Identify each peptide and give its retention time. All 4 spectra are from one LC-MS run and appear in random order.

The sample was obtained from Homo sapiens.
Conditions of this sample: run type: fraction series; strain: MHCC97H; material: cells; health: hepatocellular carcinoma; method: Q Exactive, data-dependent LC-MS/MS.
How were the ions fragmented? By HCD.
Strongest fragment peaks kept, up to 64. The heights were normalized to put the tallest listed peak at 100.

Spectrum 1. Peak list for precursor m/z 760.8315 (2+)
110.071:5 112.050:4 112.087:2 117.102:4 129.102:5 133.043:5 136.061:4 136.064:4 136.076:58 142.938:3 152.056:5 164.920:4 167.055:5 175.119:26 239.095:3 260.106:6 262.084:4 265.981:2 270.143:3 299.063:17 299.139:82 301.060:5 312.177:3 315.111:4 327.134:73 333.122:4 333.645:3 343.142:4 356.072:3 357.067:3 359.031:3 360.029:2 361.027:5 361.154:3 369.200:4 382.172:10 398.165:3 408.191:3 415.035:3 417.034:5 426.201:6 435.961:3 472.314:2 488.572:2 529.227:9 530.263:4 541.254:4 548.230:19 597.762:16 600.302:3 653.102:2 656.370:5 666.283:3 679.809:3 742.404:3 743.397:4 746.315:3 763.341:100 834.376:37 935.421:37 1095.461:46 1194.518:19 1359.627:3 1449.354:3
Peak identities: y1 = 175.119; y2 = 312.177; y3 = 369.200; y4 = 529.227; y5 = 666.283; y6 = 763.341; y6^2+ = 382.172; y7 = 834.376; y8 = 935.421; y9 = 1095.461; y9^2+ = 548.230; y10 = 1194.518; y10^2+ = 597.762; b2 = 327.134; b3 = 426.201; y6-17 = 746.315; b3-18 = 408.191; a2 = 299.139; internal VC(cam) = 260.106; internal C(cam)T = 262.084; internal TAP = 270.143; internal C(cam)TA-18 = 315.111; internal C(cam)TA = 333.122; internal VC(cam)T-18 = 343.142; internal VC(cam)T = 361.154; H immonium = 110.071; R-17 immonium = 112.087; C(cam) immonium = 133.043; Y immonium = 136.076
Assignment: YYVC(cam)TAPHC(cam)GHR (confident)
Elution time: 18.7 minutes

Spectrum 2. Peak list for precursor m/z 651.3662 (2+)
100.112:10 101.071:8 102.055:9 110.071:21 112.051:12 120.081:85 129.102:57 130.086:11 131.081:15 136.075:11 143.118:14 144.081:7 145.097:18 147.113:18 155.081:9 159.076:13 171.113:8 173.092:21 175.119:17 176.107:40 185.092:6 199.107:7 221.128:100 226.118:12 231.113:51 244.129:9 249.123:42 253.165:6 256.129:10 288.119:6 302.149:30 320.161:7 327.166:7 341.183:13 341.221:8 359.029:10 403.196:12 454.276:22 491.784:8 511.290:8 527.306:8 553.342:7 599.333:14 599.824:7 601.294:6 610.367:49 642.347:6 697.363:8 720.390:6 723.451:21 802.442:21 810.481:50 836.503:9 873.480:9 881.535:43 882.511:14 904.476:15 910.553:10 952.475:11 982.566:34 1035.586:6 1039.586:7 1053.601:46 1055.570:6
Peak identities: y4 = 454.276; y5 = 553.342; y6 = 610.367; y7 = 723.451; y8 = 810.481; y10 = 982.566; y10^2+ = 491.784; y11 = 1053.601; y11^2+ = 527.306; b2 = 249.123; b3 = 320.161; y11-18 = 1035.586; b2-18 = 231.113; b3-18 = 302.149; b4-18 = 403.196; a2 = 221.128; internal AS-28 = 131.081; internal LG-28 = 143.118; internal TA-28 = 145.097; internal TA-18 = 155.081; internal AS = 159.076; internal LG = 171.113; internal TA = 173.092; internal ATA-18 = 226.118; internal ATA = 244.129; H immonium = 110.071; F immonium = 120.081
Assignment: FTATASLGVIHKG (confident)
Elution time: 30.3 minutes

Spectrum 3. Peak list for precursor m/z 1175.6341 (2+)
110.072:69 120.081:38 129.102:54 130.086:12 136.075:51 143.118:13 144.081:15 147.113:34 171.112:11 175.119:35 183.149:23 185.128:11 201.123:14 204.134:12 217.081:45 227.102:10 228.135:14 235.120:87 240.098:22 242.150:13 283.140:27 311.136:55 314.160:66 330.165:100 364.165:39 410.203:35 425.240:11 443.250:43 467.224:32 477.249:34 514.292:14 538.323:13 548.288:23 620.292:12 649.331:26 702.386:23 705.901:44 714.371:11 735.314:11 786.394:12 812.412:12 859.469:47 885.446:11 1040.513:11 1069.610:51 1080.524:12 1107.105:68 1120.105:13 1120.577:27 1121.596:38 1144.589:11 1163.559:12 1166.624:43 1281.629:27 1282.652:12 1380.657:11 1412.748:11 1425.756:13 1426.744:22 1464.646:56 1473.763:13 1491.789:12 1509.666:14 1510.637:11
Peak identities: y1 = 147.113; y3 = 364.165; y4 = 477.249; y5 = 548.288; y6 = 649.331; y8 = 859.469; y10 = 1069.610; y13 = 1425.756; y20^2+ = 1107.105; b2 = 235.120; b7 = 812.412; b9 = 1040.513; b13 = 1491.789; y1-18 = 129.102; y1-17 = 130.086; b3-18 = 314.160; b13-18 = 1473.763; prec-18^2+ = 1166.624; internal ALG = 242.150; H immonium = 110.072
Assignment: HPPHTELLDLQPLPITALGC(cam)K (confident)
Elution time: 44.3 minutes

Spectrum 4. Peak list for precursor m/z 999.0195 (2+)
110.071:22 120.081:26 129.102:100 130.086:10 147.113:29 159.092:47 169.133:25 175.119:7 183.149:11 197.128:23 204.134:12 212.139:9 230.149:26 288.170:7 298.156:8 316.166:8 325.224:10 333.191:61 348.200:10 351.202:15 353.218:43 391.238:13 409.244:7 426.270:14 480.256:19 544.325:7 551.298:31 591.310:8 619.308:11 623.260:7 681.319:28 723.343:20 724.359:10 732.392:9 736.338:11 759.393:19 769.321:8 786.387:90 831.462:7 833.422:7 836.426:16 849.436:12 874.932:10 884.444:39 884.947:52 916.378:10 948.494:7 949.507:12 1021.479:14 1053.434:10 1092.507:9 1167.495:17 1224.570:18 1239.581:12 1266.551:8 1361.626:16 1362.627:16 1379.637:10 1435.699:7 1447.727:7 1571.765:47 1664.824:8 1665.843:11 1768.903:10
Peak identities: y1 = 147.113; y2 = 333.191; y3 = 480.256; y4 = 551.298; y6 = 723.343; y7 = 836.426; y8 = 949.507; y10 = 1224.570; y11 = 1361.626; y11^2+ = 681.319; y13 = 1571.765; y13^2+ = 786.387; y15^2+ = 884.444; y16^2+ = 948.494; b2 = 230.149; b4 = 426.270; b14^2+ = 759.393; y1-18 = 129.102; y1-17 = 130.086; y2-17 = 316.166; b2-18 = 212.139; b4-17 = 409.244; internal PV-28 = 169.133; internal PV = 197.128; internal KPV = 325.224; internal PLH = 348.200; internal PVPLH = 544.325; internal PLHC(cam)D = 623.260; H immonium = 110.071; F immonium = 120.081; W immonium = 159.092; y15^2+ isotope = 884.947; y11 isotope = 1362.627
Assignment: TKPVPLHC(cam)DIIGDAFWK (confident)
Elution time: 41.9 minutes